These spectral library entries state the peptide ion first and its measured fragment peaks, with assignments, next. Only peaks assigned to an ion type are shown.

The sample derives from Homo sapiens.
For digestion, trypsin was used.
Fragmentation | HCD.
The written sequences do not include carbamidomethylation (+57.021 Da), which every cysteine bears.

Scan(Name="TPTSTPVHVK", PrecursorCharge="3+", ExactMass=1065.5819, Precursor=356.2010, ms2=[(110.072, 46, "immonium H"), (129.102, 15, "y1-H2O"), (147.113, 18, "y1"), (161.092, 17, "internal-TS-CO"), (171.076, 12, "internal-TS-H2O"), (171.113, 57, "a2"), (189.087, 25, "internal-TS"), (192.123, 11, "y3++"), (199.108, 39, "b2"), (209.139, 12, "internal-VH-CO"), (237.134, 26, "internal-VH"), (246.181, 11, "y2"), (290.184, 43, "y5++"), (322.518, 56, "y9+++"), (331.702, 16, "y6-H2O++"), (340.707, 13, "y6++"), (369.176, 15, "b4-H2O"), (383.239, 55, "y3"), (387.187, 18, "b4"), (433.254, 12, "internal-PVHV"), (470.224, 15, "b5-H2O"), (482.308, 20, "y4"), (483.273, 12, "y9++"), (488.234, 14, "b5"), (579.360, 100, "y5"), (680.407, 17, "y6"), (767.440, 24, "y7"), (868.485, 12, "y8")])
Match confidence: firm, 99%

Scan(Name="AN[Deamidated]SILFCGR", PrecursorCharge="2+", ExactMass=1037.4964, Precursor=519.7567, ms2=[(120.081, 4, "immonium F"), (158.093, 3, "y1-NH3"), (173.129, 8, "internal-SI-CO"), (175.119, 10, "y1"), (187.072, 14, "b2"), (201.124, 4, "internal-SI"), (203.067, 4, "internal-N[Deamidated]S"), (232.141, 6, "y2"), (246.109, 4, "a3"), (256.093, 13, "b3-H2O"), (261.160, 4, "internal-LF"), (274.104, 10, "b3"), (298.140, 10, "internal-N[Deamidated]SI-H2O"), (308.107, 6, "internal-FC"), (316.151, 4, "internal-N[Deamidated]SI"), (369.177, 5, "b4-H2O"), (375.145, 11, "y3-NH3"), (392.172, 16, "y3"), (522.214, 6, "y4-NH3"), (539.240, 67, "y4"), (635.298, 3, "y5-NH3"), (652.324, 100, "y5"), (765.409, 35, "y6"), (852.441, 17, "y7"), (967.468, 7, "y8")])
Match confidence: firm, 99%

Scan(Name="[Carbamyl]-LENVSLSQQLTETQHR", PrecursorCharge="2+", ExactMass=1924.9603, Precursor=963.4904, ms2=[(129.102, 27, "a1"), (157.097, 35, "b1"), (175.119, 30, "y1"), (186.124, 12, "internal-NV-CO"), (214.119, 10, "internal-NV"), (226.082, 10, "internal-EN-H2O"), (244.093, 34, "internal-EN"), (286.140, 37, "b2"), (312.178, 20, "y2"), (372.188, 9, "a3"), (383.156, 9, "b3-NH3"), (400.183, 68, "b3"), (440.236, 13, "y3"), (471.256, 14, "a4"), (499.251, 40, "b4"), (541.285, 31, "y4"), (568.273, 18, "b5-H2O"), (670.327, 21, "y5"), (771.375, 45, "y6"), (884.458, 36, "y7"), (1012.518, 40, "y8"), (1123.557, 9, "y9-NH3"), (1140.575, 31, "y9"), (1210.583, 16, "y10-NH3"), (1227.608, 91, "y10"), (1340.693, 37, "y11"), (1410.701, 15, "y12-NH3"), (1427.724, 100, "y12"), (1526.792, 11, "y13")])
Match confidence: firm, 99%

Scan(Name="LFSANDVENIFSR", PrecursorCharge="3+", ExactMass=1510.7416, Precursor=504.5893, ms2=[(102.056, 29, "immonium E"), (120.081, 100, "immonium F"), (158.092, 8, "y1-NH3"), (159.076, 15, "internal-SA"), (175.120, 40, "y1"), (201.124, 22, "internal-VE-CO"), (207.113, 9, "internal-FS-CO"), (229.119, 15, "internal-VE"), (230.077, 15, "internal-ND"), (233.166, 45, "a2"), (235.108, 5, "internal-FS"), (245.126, 11, "y2-NH3"), (261.160, 21, "b2"), (262.151, 24, "y2"), (348.192, 12, "b3"), (357.179, 8, "internal-ENI"), (388.147, 31, "internal-SAND"), (392.192, 8, "y3-NH3"), (409.220, 92, "y3"), (522.307, 25, "y4"), (533.278, 10, "b5"), (636.349, 62, "y5"), (648.299, 26, "b6"), (730.346, 9, "b7-NH3"), (747.375, 14, "b7"), (748.368, 25, "y6-NH3"), (765.390, 65, "y6")])
Match confidence: firm, 99%